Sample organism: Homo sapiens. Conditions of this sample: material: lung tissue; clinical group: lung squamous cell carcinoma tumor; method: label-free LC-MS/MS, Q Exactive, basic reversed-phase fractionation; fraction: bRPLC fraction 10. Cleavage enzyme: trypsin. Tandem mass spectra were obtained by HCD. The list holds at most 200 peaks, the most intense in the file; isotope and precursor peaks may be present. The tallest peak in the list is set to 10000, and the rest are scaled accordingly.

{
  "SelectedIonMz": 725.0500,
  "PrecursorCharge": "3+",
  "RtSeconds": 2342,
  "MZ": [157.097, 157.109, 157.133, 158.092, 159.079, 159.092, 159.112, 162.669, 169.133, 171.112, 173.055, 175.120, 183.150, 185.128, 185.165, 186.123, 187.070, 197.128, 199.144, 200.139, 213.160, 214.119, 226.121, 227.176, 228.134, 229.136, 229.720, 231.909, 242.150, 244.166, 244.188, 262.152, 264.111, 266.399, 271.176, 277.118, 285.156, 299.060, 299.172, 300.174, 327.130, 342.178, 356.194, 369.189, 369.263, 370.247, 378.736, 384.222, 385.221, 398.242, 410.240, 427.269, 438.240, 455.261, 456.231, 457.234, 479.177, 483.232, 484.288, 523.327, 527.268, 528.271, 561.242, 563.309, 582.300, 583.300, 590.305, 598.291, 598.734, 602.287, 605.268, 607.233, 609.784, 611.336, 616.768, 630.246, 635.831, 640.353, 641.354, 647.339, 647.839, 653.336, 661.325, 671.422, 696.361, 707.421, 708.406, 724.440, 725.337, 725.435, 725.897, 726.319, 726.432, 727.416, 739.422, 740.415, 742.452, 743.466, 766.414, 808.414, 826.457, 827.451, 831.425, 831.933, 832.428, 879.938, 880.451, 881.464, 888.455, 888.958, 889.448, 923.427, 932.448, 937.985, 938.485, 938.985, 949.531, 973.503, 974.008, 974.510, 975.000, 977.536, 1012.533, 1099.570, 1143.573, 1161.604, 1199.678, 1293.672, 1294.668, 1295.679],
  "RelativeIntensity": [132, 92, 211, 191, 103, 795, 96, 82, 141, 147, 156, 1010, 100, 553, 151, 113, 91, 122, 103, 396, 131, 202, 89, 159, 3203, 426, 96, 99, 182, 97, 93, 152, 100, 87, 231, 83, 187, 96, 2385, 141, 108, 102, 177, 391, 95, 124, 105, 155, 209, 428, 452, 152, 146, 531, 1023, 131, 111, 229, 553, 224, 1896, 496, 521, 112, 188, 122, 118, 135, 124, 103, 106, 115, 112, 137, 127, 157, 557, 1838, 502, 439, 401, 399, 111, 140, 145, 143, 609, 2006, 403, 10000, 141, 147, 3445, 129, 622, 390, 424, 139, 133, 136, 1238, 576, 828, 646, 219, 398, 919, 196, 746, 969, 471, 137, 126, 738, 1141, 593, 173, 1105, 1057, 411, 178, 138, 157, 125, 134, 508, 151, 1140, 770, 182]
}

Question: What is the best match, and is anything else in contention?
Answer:
- (carb)-ALAVNPRDPPSWSVLAGHSR	very high, 99%

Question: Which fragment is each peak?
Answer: 157.109 y1-H2O | 157.133 int LA-CO | 158.092 y1-NH3 | 159.092 W immonium | 171.112 int AV | 175.120 y1 | 185.128 int LA | 185.165 int VL-CO | 186.123 int VN-CO | 200.139 a2 | 213.160 int VL | 214.119 int VN | 228.134 b2 | 229.136 b2 M+1 | 242.150 int LAG | 262.152 y2 | 271.176 a3 | 285.156 int AVN | 299.172 b3 | 300.174 b3 M+1 | 369.189 int PRD | 370.247 a4 | 398.242 b4 | 456.231 y4 | 457.234 y4 M+1 | 483.232 int NPRD | 527.268 y5 | 528.271 y5 M+1 | 590.305 y11-NH3²⁺ | 640.353 y6 | 641.354 y6 M+1 | 647.339 y12²⁺ | 647.839 y12²⁺ M+1 | 739.422 y7 | 826.457 y8 | 831.425 y15²⁺ | 831.933 y15²⁺ M+1 | 832.428 y15²⁺ M+2 | 879.938 y16-NH3²⁺ | 888.455 y16²⁺ | 888.958 y16²⁺ M+1 | 937.985 y17²⁺ | 938.485 y17²⁺ M+1 | 938.985 y17²⁺ M+2 | 973.503 y18²⁺ | 974.008 y18²⁺ M+1 | 974.510 y18²⁺ M+2 | 1012.533 y9 | 1099.570 y10 | 1161.604 b11 | 1293.672 y12 | 1294.668 y12 M+1 | 1295.679 y12 M+2

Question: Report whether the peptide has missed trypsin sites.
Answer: 1 missed, following R7.